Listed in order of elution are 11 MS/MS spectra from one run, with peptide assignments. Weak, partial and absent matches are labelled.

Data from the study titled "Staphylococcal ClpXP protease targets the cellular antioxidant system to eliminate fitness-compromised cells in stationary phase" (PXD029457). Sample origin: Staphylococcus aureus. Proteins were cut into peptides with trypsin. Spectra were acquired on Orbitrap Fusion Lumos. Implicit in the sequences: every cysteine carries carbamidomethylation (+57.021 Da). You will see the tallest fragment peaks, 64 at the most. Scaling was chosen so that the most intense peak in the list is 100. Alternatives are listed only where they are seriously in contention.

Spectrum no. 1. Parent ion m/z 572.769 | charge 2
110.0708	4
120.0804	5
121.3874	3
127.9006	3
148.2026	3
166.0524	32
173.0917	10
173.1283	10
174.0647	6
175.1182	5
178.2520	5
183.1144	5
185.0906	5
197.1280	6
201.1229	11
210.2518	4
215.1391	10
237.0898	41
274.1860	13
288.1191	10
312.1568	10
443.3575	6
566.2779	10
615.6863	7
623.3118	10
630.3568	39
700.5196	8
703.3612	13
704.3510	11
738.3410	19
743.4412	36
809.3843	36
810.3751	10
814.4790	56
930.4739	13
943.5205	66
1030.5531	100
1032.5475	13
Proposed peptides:
  HDSIGIDAVAM(ox), probability 0.99
From protein: Phosphoribosylformylglycinamidine cyclo-ligase (purM, P67721); Location: 77-87; Precursor neutral mass: 1143.523 Da
Peak assignments: y1 166.0524; y2 237.0898; b6 623.3118; b6^2 312.1568; b7 738.3410; b8 809.3843; y2-CH4SO 173.0917; imm. H 110.0708

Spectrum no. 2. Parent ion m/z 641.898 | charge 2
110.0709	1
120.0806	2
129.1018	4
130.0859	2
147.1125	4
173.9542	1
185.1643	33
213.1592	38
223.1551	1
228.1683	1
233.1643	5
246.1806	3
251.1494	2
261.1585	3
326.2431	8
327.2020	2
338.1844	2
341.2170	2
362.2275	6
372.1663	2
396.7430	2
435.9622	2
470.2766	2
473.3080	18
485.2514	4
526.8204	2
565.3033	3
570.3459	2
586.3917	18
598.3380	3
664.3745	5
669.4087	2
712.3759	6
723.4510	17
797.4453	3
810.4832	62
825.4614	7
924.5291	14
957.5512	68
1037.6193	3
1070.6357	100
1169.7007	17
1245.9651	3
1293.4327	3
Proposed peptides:
  IVLFSHLGK(ac)VK, probability 0.85
Precursor neutral mass: 1281.781 Da
Peak assignments: y1 147.1125; y2 246.1806; y5 586.3917; y6 723.4510; y6^2 362.2275; y8 957.5512; y9 1070.6357; y10 1169.7007; b2 213.1592; b3 326.2431; b4 473.3080; b7 810.4832; b9 1037.6193; y1-H2O 129.1018; y1-NH3 130.0859; y2-H2O 228.1683; y8-H2O^2 470.2766; y9-H2O^2 526.8204; b7-H2O^2 396.7430; a2 185.1643; internal HL-CO 223.1551; internal LF-CO 233.1643; internal HL 251.1494; internal LF 261.1585; internal GK(ac)V 327.2020; internal SHL 338.1844; internal LGK(ac) 341.2170; internal FSH 372.1663; internal LFSH 485.2514; imm. H 110.0709; imm. F 120.0806

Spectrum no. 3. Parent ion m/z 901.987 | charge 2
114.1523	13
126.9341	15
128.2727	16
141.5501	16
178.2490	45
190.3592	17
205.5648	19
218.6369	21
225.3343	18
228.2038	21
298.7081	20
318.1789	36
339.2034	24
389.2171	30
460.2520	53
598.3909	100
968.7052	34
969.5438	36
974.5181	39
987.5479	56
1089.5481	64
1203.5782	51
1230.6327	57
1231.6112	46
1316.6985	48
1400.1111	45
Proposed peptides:
  GFIAALDQSGGSTPK(ac)ALK, probability 0.35
Precursor neutral mass: 1801.959 Da
Peak assignments: y5 598.3909; y10 987.5479; y12 1230.6327; b3 318.1789; b4 389.2171; b5 460.2520; y10-H2O 969.5438; internal PK(ac)A 339.2034

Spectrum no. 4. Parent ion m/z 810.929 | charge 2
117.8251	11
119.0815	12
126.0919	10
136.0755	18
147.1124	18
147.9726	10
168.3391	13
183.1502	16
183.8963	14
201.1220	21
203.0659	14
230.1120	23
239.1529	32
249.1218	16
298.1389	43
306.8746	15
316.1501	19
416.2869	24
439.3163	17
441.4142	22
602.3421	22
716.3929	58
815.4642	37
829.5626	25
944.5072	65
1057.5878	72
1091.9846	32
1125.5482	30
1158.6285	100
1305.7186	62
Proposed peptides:
  DSIFTIEVNGEK(ac)VK, probability 0.90
From protein: Acetate kinase (ackA, Q931P6); Location: 40-53; Precursor neutral mass: 1619.843 Da
Peak assignments: y1 147.1124; y3 416.2869; y5 602.3421; y6 716.3929; y7 815.4642; y8 944.5072; y9 1057.5878; y10 1158.6285; y11 1305.7186; b2 203.0659; b3 316.1501; b3-H2O 298.1389; internal SI 201.1220; internal FT 249.1218; imm. K(ac)-NH3 126.0919

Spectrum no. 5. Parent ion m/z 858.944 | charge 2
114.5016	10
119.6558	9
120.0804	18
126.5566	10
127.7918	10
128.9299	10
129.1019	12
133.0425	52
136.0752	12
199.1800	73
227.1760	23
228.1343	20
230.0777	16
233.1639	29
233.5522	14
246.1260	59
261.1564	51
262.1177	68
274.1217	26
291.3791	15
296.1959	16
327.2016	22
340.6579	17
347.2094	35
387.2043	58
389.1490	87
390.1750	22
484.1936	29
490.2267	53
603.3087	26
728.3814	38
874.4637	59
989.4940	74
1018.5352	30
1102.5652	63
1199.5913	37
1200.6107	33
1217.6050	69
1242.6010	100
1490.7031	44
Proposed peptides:
  LICLDLDGTLLNDNK, probability 0.99
Precursor neutral mass: 1715.873 Da
Peak assignments: y2 261.1564; y4 490.2267; y5 603.3087; y8 874.4637; y9 989.4940; y10 1102.5652; y11 1217.6050; y13 1490.7031; b2 227.1760; b3 387.2043; y1-H2O 129.1019; y11-H2O 1199.5913; a2 199.1800; internal LN 228.1343; internal ND 230.0777; internal IC-CO 246.1260; internal IC 274.1217; internal CLD 389.1490; imm. C(cam) 133.0425

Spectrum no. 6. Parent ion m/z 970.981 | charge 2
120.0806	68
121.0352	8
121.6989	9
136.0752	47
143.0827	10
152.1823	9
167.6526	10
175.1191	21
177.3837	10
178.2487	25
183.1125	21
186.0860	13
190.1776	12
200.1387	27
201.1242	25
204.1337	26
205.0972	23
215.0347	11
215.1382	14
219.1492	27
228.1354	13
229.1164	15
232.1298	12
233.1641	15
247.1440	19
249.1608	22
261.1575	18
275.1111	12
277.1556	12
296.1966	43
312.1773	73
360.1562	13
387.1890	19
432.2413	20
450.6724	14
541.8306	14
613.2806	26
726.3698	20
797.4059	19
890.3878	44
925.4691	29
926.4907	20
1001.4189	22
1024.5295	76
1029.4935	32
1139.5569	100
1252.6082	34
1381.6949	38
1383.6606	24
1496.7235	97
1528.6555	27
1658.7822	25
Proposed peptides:
  VTLMDEIDVQALWDHR, probability 0.99
Precursor neutral mass: 1939.947 Da
Peak assignments: y1 175.1191; y2 312.1773; y4 613.2806; y5 726.3698; y6 797.4059; y7 925.4691; y8 1024.5295; y9 1139.5569; y11 1381.6949; y12 1496.7235; b2 201.1242; b2-H2O 183.1125; b3-H2O 296.1966; internal VQ-CO 200.1387; internal TL 215.1382; internal VQ 228.1354; internal ID 229.1164; internal LMD 360.1562

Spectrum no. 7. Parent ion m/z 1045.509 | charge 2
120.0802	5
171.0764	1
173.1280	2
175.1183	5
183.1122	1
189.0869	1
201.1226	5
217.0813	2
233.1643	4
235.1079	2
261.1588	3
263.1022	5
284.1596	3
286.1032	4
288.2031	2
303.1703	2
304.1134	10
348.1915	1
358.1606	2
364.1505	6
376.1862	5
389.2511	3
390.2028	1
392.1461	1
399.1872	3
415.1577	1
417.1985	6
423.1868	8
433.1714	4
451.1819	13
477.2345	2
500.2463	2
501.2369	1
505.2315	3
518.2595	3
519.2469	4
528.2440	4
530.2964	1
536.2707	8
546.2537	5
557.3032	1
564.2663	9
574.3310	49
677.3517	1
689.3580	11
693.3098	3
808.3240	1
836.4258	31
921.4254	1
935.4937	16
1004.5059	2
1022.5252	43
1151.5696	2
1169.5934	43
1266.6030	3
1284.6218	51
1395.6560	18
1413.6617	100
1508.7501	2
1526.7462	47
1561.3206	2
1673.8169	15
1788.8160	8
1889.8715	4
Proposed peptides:
  ISTDFIEDFSVFDGQTIR, probability 0.99
From protein: Small ribosomal subunit protein bS1 (rpsA, Q99U14); Location: 138-155; Precursor neutral mass: 2089.003 Da
Peak assignments: y1 175.1183; y2 288.2031; y3 389.2511; y5 574.3310; y6 689.3580; y7 836.4258; y8 935.4937; y9 1022.5252; y10 1169.5934; y11 1284.6218; y12 1413.6617; y13 1526.7462; y14 1673.8169; b2 201.1226; b4 417.1985; b5 564.2663; b6 677.3517; b8 921.4254; y5-NH3 557.3032; y11-H2O 1266.6030; y12-H2O 1395.6560; y13-H2O 1508.7501; b2-H2O 183.1122; b3-H2O 284.1596; b4-H2O 399.1872; b5-H2O 546.2537; a2 173.1280; a5 536.2707; internal ST-H2O 171.0764; internal ST 189.0869; internal TD 217.0813; internal FI-CO 233.1643; internal FS 235.1079; internal FI 261.1588; internal DF 263.1022; internal STD-H2O 286.1032; internal STD 304.1134; internal IED 358.1606; internal TDF 364.1505; internal DFI 376.1862; internal FIE 390.2028; internal EDF 392.1461; internal STDF 451.1819; internal TDFI 477.2345; internal DFIE 505.2315; imm. F 120.0802

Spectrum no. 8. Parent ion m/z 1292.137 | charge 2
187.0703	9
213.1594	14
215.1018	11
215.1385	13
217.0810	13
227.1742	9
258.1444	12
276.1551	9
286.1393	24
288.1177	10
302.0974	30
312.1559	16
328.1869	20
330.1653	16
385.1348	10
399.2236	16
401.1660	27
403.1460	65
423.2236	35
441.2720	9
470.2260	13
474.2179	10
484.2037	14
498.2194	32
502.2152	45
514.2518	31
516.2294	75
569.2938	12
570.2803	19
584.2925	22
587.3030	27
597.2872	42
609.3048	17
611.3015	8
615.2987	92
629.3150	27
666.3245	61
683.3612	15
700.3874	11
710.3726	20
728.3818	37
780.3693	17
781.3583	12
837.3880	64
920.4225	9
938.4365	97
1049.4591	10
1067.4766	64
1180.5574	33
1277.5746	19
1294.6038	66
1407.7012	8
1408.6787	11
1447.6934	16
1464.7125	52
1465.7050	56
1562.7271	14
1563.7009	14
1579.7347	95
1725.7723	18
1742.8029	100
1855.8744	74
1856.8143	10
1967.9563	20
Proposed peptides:
  LTDADVILYN(deam)GLNLETGNGWFEK, probability 0.90
Precursor neutral mass: 2582.259 Da
Peak assignments: y2 276.1551; y3 423.2236; y4 609.3048; y5 666.3245; y6 780.3693; y7 837.3880; y8 938.4365; y9 1067.4766; y10 1180.5574; y11 1294.6038; y12 1407.7012; y13 1464.7125; y14 1579.7347; y15 1742.8029; y16 1855.8744; b2 215.1385; b3 330.1653; b5 516.2294; b6 615.2987; b7 728.3818; y2-H2O 258.1444; y8-H2O 920.4225; y9-H2O 1049.4591; y11-NH3 1277.5746; y13-NH3 1447.6934; y15-NH3 1725.7723; b3-H2O 312.1559; b5-H2O 498.2194; b6-H2O 597.2872; b7-H2O 710.3726; a6 587.3030; a7 700.3874; internal DA 187.0703; internal VI 213.1594; internal DV 215.1018; internal TD 217.0810; internal IL 227.1742; internal ADV 286.1393; internal TDA 288.1177; internal DAD 302.0974; internal DVI 328.1869; internal ADVI 399.2236; internal DADV 401.1660; internal TDAD 403.1460; internal DVIL 441.2720; y13 13C 1465.7050

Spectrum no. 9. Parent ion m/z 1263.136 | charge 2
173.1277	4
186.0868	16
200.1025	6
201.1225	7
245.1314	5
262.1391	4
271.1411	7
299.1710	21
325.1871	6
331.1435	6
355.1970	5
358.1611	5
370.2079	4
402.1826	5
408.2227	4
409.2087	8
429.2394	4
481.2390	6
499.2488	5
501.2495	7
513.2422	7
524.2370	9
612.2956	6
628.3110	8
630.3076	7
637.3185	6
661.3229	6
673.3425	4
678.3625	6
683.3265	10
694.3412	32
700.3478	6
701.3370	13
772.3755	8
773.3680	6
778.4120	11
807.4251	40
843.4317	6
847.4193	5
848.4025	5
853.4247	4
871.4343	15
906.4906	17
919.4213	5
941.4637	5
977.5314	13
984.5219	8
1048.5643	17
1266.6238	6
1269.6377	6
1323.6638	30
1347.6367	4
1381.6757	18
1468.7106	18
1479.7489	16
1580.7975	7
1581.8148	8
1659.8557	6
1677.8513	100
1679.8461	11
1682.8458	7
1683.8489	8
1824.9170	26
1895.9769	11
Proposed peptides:
  GQLMAQAFPTGVGSMAAVLGLDFDK at M+1, probability 0.98
Precursor neutral mass: 2524.257 Da (M+1 peak)
Peak assignments: y2 262.1391; y3 409.2087; y4 524.2370; y5 637.3185; y6 694.3412; y7 807.4251; y8 906.4906; y9 977.5314; y10 1048.5643; y13 1323.6638; y15 1479.7489; y16 1580.7975; y17 1677.8513; y18 1824.9170; b2 186.0868; b3 299.1710; b5 501.2495; b7 700.3478; b8 847.4193; y17-H2O 1659.8557; internal AQ 200.1025; internal LM 245.1314; internal AQA 271.1411; internal MAQ 331.1435; internal PTGV 355.1970; internal MAQA 402.1826; internal PTGVGS 499.2488

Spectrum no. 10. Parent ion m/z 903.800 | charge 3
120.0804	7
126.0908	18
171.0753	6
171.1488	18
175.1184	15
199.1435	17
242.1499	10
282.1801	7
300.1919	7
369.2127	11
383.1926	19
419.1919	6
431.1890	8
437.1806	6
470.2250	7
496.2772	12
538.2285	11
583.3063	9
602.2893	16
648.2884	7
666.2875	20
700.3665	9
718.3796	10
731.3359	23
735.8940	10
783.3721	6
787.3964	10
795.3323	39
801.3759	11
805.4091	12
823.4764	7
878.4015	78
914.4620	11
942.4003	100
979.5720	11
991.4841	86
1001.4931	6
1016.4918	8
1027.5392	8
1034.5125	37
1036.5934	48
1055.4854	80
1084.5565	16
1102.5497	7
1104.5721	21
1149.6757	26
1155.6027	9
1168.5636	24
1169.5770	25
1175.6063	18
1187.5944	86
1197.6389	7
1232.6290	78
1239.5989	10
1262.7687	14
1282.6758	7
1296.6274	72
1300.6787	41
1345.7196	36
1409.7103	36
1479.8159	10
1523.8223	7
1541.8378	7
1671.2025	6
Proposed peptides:
  VVTSPSFSPDK(ac)ILGAILFEQTM(ox)DR, probability 0.90
From protein: Fructose-bisphosphate aldolase class 1 (fda, P67472); Location: 57-80; Precursor neutral mass: 2708.378 Da
Peak assignments: y1 175.1184; y3 437.1806; y4 538.2285; y5 666.2875; y6 795.3323; y7 942.4003; y8 1055.4854; y9 1168.5636; y10 1239.5989; y11 1296.6274; y12 1409.7103; b2 199.1435; b3 300.1919; b7 718.3796; b8 805.4091; b11 1187.5944; b12 1300.6787; b14^2 735.8940; b15 1541.8378; y5-CH4SO 602.2893; y6-CH4SO 731.3359; y7-CH4SO 878.4015; y8-CH4SO 991.4841; y9-CH4SO 1104.5721; y10-CH4SO 1175.6063; y11-CH4SO 1232.6290; y12-CH4SO 1345.7196; b3-H2O 282.1801; b4-H2O 369.2127; b7-H2O 700.3665; b8-H2O 787.3964; b11-H2O 1169.5770; b12-H2O 1282.6758; b15-H2O 1523.8223; a2 171.1488; internal LGA 242.1499; internal PDK(ac) 383.1926; internal SPSF 419.1919; internal SPDK(ac) 470.2250; internal PDK(ac)I 496.2772; imm. F 120.0804; imm. K(ac)-NH3 126.0908

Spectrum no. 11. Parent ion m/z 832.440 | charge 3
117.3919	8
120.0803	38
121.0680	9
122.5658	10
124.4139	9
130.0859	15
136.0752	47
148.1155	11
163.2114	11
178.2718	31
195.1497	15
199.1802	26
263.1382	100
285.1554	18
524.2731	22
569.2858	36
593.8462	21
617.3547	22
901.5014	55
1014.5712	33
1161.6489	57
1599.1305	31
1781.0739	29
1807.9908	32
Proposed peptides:
  NNTGSLIETYQIFLNK(ac)LEDLK, probability 0.40
Precursor neutral mass: 2494.298 Da
Peak assignments: y5 617.3547; y7 901.5014; y8 1014.5712; y9 1161.6489; y1-NH3 130.0859; imm. F 120.0803; imm. Y 136.0752